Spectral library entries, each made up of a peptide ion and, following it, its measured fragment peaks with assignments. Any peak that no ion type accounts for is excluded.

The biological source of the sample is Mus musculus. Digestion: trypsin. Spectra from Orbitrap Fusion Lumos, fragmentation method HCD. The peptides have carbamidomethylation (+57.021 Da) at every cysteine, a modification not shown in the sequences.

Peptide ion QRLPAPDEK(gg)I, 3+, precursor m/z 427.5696
132.10	10	y1
199.63	11	b3++
213.09	11	internal PD
248.15	15	b4++
283.67	9	b5++
285.17	19	b2
370.26	9	a3
372.19	10	internal EK(gg)
374.24	13	y2
381.22	20	b3-NH3
398.25	100	b3
485.27	8	y3-H2O
538.34	41	a5
549.31	12	b5-NH3
566.34	95	b5
575.30	9	b9++
584.27	24	internal PDEK(gg)
715.37	24	y5
Reliability: 0.99

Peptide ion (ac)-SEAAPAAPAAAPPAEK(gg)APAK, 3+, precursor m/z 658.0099
169.10	14	internal AP
201.09	2	internal EA
240.13	33	internal AAP
241.08	41	b2-H2O
259.09	23	b2
302.13	5	a3
311.17	28	internal AAPA
312.12	3	b3-H2O
315.20	6	y3
330.13	73	b3
337.19	5	internal PAAP
383.16	2	b4-H2O
386.24	2	y4
401.16	12	b4
408.22	9	internal PAAPA
463.26	2	y8++
479.26	14	internal PAAPAA
511.78	33	y9++
547.30	2	y10++
611.31	3	internal PAEK(gg)A
628.37	3	y5
637.33	3	internal PPAEK(gg)
666.87	12	y13++
667.37	13	y13++ iso1
702.38	4	y14++
708.36	11	internal PPAEK(gg)A
786.43	12	y16++
786.93	15	y16++ iso1
828.45	3	y7
925.51	17	y8
1004.55	2	y9-H2O
1022.56	100	y9
1093.60	18	y10
1164.63	8	y11
1235.67	4	y12
1332.72	19	y13
1333.72	19	y13 iso1
Reliability: 0.99